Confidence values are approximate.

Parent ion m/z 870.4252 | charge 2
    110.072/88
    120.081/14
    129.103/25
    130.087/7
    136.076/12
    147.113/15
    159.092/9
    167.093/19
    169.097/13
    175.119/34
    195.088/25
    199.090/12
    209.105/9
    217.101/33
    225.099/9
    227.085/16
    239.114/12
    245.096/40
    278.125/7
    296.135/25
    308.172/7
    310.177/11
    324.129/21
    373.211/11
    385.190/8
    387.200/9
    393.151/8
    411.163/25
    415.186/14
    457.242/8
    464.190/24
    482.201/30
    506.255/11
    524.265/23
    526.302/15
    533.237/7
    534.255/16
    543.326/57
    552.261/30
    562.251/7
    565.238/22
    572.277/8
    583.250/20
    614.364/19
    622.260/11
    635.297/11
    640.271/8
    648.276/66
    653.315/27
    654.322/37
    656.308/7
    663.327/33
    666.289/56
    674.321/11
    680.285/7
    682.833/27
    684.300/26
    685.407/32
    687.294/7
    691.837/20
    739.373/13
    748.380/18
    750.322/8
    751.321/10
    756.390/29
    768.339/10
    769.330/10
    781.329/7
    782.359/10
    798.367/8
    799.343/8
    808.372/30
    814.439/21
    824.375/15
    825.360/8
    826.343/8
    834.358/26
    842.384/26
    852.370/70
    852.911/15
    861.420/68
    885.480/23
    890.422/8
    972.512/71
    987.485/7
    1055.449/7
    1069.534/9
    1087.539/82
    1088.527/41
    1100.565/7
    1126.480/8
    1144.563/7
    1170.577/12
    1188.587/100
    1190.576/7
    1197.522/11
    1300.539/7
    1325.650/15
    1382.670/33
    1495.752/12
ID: [Delta:H(2)C(2)]-AM[Oxidation]IGHTDSAEAAPGTIR
Chance of being right: 75%
Peak identities: 175.119: y1; 543.326: y5; 614.364: y6; 685.407: y7; 814.439: y8; 885.480: y9; 972.512: y10; 1087.539: y11; 1188.587: y12; 1325.650: y13; 663.327: y13^2; 1382.670: y14; 691.837: y14^2; 1495.752: y15; 748.380: y15^2; 245.096: b2; 552.261: b5; 653.315: b6; 768.339: b7; 1055.449: b10; 1126.480: b11; 1197.522: b12; 526.302: y5-NH3; 1069.534: y11-H2O; 1170.577: y12-H2O; 654.322: y13-H2O^2; 682.833: y14-H2O^2; 739.373: y15-H2O^2; 227.085: b2-H2O; 534.255: b5-H2O; 635.297: b6-H2O; 750.322: b7-H2O; 217.101: a2; 524.265: a5; 861.420: precursor-H2O^2; 167.093: int. GH-CO; 169.097: int. AP; 195.088: int. GH; 239.114: int. HT; 278.125: int. GHT-H2O; 296.135: int. GHT; 308.172: int. IGH; 411.163: int. GHTD; 110.072: imm. H

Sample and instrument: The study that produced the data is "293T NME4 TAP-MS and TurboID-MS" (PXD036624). In terms of species, the sample is from Homo sapiens. Sample details: strain: HEK293T; material: cells; treatment: bait: NME4. The proteins underwent trypsin digestion. The instrument was Q Exactive HF, and the fragmentation method was HCD.